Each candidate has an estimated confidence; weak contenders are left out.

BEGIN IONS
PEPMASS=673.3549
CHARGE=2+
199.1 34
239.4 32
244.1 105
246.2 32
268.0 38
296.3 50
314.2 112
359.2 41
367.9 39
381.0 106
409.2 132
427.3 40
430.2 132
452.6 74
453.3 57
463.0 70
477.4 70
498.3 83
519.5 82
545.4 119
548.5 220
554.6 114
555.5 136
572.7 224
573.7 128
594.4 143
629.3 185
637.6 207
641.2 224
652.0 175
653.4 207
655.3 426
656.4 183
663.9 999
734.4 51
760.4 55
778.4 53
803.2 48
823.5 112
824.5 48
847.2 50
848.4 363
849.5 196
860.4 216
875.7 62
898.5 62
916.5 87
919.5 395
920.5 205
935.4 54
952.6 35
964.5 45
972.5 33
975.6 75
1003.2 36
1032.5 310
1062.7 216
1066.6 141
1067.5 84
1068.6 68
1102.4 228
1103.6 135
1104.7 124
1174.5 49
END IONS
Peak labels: p-H2O^2 at 663.9; y9 at 919.5; y8 at 848.4; y10 at 1032.5; b11 at 1102.4; y9 13C at 920.5; y8 13C at 849.5; y4 at 430.2; b4-H2O at 409.2; y5 at 545.4; b3 at 314.2; y2 at 244.1; b9 at 916.5; b5 at 498.3; b9-H2O at 898.5; b4 at 427.3
Sequence: EALLAGM[Oxidation]VDSVPK, 0.99
Calculated mass: 1344.6959 Da | Precursor mass error: -0.5 ppm | Bonds covered: 6 of 12 | Taxon: Homo sapiens | Precursor neutral mass: 1344.695 Da | Stretches of unproven order: E1-L3, G6-V8, S10-V11, P12-K13

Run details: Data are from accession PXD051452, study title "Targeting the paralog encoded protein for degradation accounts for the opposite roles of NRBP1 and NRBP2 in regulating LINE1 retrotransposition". The sample material stems from Homo sapiens. Peptides were produced with trypsin as the protease. Fragment masses are of low resolution, good to about 0.5 m/z.